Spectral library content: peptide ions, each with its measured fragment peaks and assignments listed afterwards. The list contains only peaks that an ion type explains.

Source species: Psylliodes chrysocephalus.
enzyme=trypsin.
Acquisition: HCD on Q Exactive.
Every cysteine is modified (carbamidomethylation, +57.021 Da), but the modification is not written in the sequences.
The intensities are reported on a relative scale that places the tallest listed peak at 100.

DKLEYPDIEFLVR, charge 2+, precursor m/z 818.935
120.081 <7> [imm(F)]
129.113 <1> [imm(R)]
136.076 <4> [imm(Y)]
158.092 <2> [y1-NH3+]
175.119 <33> [y1+]
215.140 <4> [internal LE-CO]
226.119 <25> [b2-H2O+]
227.102 <2> [b2-NH3+]
243.133 <8> [internal LE]
244.129 <24> [b2+]
329.219 <3> [a3+]
339.202 <19> [b3-H2O+]
340.190 <2> [b3-NH3+]
357.213 <21> [b3+]
406.197 <5> [internal LEY]
458.258 <4> [a4+]
468.244 <6> [b4-H2O+]
469.234 <2> [b4-NH3+]
486.255 <19> [b4+]
494.777 <3> [y8++]
534.340 <5> [y4+]
576.307 <4> [y9++]
621.321 <8> [a5+]
631.312 <6> [b5-H2O+]
649.320 <15> [b5+]
663.382 <4> [y5+]
761.418 <5> [y12++]
776.471 <16> [y6+]
891.493 <5> [y7+]
988.545 <100> [y8+]
1151.610 <43> [y9+]
1262.635 <3> [y10-H2O+]
1263.623 <1> [y10-NH3+]
1280.650 <35> [y10+]
1393.737 <26> [y11+]
Estimated confidence: 0.99

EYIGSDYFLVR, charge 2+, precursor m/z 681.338
102.056 <4> [a1+]
120.081 <49> [imm(F)]
136.076 <53> [imm(Y)]
143.118 <13> [internal IG-CO]
171.113 <13> [internal IG]
175.119 <33> [y1+]
185.165 <7> [internal LV-CO]
213.160 <3> [internal LV]
240.134 <3> [internal IGS-H2O]
251.103 <15> [internal DY-CO]
258.146 <3> [internal IGS]
265.118 <84> [a2+]
274.187 <7> [y2+]
275.103 <12> [b2-H2O+]
279.098 <14> [internal DY]
293.113 <45> [b2+]
387.273 <7> [y3+]
388.188 <7> [b3-H2O+]
534.343 <8> [y4+]
697.401 <22> [y5+]
812.434 <14> [y6+]
899.457 <17> [y7+]
938.482 <7> [y8-H2O+]
956.484 <100> [y8+]
1069.569 <39> [y9+]
Estimated confidence: 0.99

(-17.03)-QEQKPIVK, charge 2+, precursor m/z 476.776
70.066 <6> [imm(P)]
72.082 <22> [imm(V)]
84.045 <14> [a1+]
84.081 <31> [imm(K-NH3)]
86.097 <53> [imm(L/I)]
101.072 <19> [imm(Q)]
129.102 <100> [y1-H2O+]
130.087 <30> [y1-NH3+]
147.113 <61> [y1+]
211.145 <5> [internal PI]
228.170 <4> [y2-H2O+]
241.082 <11> [b2+]
246.181 <17> [y2+]
257.161 <4> [internal QK]
310.213 <6> [internal PIV]
348.229 <12> [y6-NH3++]
369.140 <5> [b3+]
456.317 <41> [y4+]
584.414 <5> [y5+]
707.370 <18> [b6+]
806.438 <6> [b7+]
Estimated confidence: 0.99

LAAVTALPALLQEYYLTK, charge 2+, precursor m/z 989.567
136.076 <9> [imm(Y)]
147.113 <6> [y1+]
185.129 <18> [b2+]
242.149 <7> [internal AAV]
254.149 <7> [internal AVT-H2O]
256.166 <31> [b3+]
272.160 <7> [internal AVT]
282.180 <6> [internal ALP]
286.176 <5> [internal TAL]
298.213 <4> [internal ALL]
327.239 <10> [a4+]
343.197 <7> [internal AAVT]
355.232 <7> [b4+]
438.271 <7> [b5-H2O+]
456.285 <11> [b5+]
509.310 <14> [b6-H2O+]
523.324 <15> [internal PALLQ]
527.321 <28> [b6+]
640.401 <6> [b7+]
652.364 <5> [internal PALLQE]
669.865 <4> [y11++]
670.360 <5> [y11++ iso1]
687.369 <6> [y5+]
816.411 <6> [y6+]
944.470 <5> [y7+]
1057.559 <7> [y8+]
1170.628 <5> [y9+]
1241.675 <4> [y10+]
1320.724 <3> [y11-H2O+]
1338.731 <100> [y11+]
1451.812 <16> [y12+]
1522.854 <9> [y13+]
1623.903 <14> [y14+]
Estimated confidence: 0.99

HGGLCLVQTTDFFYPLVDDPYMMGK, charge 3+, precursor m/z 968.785
204.134 <13> [y2+]
211.144 <19> [internal PL]
228.133 <4> [internal VQ]
233.128 <5> [internal YP-CO]
261.123 <7> [internal YP]
267.148 <4> [internal FF-CO]
295.143 <4> [internal FF]
300.119 <4> [internal TTD-H2O]
310.212 <6> [internal PLV]
318.129 <8> [internal TTD]
335.174 <14> [y3+]
365.192 <4> [b4+]
369.191 <9> [b7++]
392.165 <5> [internal PYM]
425.240 <8> [internal PLVD]
433.220 <3> [b8++]
446.187 <10> [internal QTTD]
466.215 <9> [y4+]
474.737 <4> [b9-H2O++]
483.745 <10> [b9++]
523.205 <4> [internal PYMM]
525.258 <8> [b10-H2O++]
540.265 <17> [internal PLVDD]
582.776 <12> [b11-H2O++]
591.781 <11> [b11++]
633.299 <40> [y11++]
638.312 <18> [b6+]
656.304 <7> [b12-H2O++]
665.316 <8> [b12++]
714.830 <12> [y12++]
726.331 <67> [y6+]
730.344 <4> [b13-NH3++]
737.376 <47> [b7+]
738.847 <4> [b13++]
841.358 <17> [y7+]
865.437 <27> [b8+]
948.465 <4> [b9-H2O+]
956.383 <28> [y8+]
966.479 <8> [b9+]
1055.451 <31> [y9+]
1168.543 <15> [y10+]
1182.557 <40> [b11+]
1247.572 <4> [y11-H2O+]
1265.590 <100> [y11+]
1301.635 <5> [a12+]
1329.624 <32> [b12+]
1428.654 <17> [y12+]
1448.704 <6> [a13+]
1476.695 <34> [b13+]
1575.709 <4> [y13+]
1611.763 <5> [a14+]
1639.754 <25> [b14+]
Estimated confidence: 0.99